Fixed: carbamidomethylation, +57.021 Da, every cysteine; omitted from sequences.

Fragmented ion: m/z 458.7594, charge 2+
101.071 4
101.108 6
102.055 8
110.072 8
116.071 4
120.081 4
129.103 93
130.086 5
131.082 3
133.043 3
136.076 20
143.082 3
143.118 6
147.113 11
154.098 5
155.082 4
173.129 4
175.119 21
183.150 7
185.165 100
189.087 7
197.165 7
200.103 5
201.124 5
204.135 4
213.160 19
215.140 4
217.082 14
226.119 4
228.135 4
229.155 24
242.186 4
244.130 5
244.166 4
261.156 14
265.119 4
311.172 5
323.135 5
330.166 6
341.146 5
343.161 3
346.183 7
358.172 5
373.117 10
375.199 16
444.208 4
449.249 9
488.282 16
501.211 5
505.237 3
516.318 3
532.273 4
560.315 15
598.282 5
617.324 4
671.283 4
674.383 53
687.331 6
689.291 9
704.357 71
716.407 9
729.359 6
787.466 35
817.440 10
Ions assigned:
ion	m/z
immonium K	101.108
immonium E	102.055
y1-H2O	129.103
y1-NH3	130.086
y1	147.113
a2	185.165
b2	213.160
y2-NH3	244.130
y2	261.156
ISE internal	330.166
y3-NH3	358.172
y3	375.199
SELN internal	444.208
y4	488.282
y5	617.324
y6-NH3	687.331
y6	704.357
y7	817.440
Possible peptides:
#1 VISELNNK 98%
Modified residues: none
Chemical formula: C39H69N11O14
Calculated mass: 915.5025 Da
Precursor error: +1.9 ppm
Backbone bonds with an ion: 7 of 7
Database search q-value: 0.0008
Observed mass: 915.504 Da
Residues the ladder does not order: none

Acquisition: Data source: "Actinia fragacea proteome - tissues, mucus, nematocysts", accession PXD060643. Species sampled: Actinia fragacea. The sample: extract: SDT buffer protein extract, trypsin digest. The digestion used trypsin. MS2 spectra: HCD, acquired on Q Exactive HF.